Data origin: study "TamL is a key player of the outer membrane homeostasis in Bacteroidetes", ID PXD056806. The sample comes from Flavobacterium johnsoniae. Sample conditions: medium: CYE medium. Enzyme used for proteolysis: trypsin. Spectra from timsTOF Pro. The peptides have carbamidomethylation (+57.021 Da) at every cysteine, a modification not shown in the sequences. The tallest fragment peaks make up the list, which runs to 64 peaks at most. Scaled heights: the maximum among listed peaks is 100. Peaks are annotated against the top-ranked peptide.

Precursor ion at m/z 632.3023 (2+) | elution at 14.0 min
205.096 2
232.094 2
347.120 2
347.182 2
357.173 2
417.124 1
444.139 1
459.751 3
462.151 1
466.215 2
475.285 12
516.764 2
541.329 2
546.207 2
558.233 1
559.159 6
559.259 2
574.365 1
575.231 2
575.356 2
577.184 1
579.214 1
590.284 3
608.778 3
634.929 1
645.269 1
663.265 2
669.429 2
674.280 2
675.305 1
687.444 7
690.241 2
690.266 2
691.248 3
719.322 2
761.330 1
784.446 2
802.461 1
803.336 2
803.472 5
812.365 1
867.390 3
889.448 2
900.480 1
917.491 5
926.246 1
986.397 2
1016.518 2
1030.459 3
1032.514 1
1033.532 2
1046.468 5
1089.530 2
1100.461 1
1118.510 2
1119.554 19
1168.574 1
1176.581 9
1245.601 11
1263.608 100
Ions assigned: y4 = 475.285; y5 +V = 574.365; y6 +L = 687.444; y7 +D = 802.461; y8 +D = 917.491; y9 +D = 1032.514; y9++ = 516.764; y10 +S = 1119.554; y11 +G = 1176.581; b3 +SGS = 232.094; b4 +D = 347.120; b5 +D = 462.151; b6 +D = 577.184; b7 +L = 690.266; b10 +VKE = 1046.468; b11++ +A = 559.259; y6-H2O = 669.429; y7-H2O = 784.446; y8-NH3 = 900.480; b5-H2O = 444.139; b6-H2O = 559.159; b11-NH3 = 1100.461; p = 1263.608
Peptide call: SGSDDDLVKEAK, fairly confident, 90%
Mass error: -7.1 ppm
Explained intensity: 70%
Bonds covered: 10 of 11
Protein match: DNA-binding response regulator, NarL/FixJ family, contains REC and HTH domains (SAMN05444388_10916, A0A1M6P7Q0)
Residues: 216-227
Protein's organism: Flavobacterium johnsoniae
Measured neutral mass: 1262.590 Da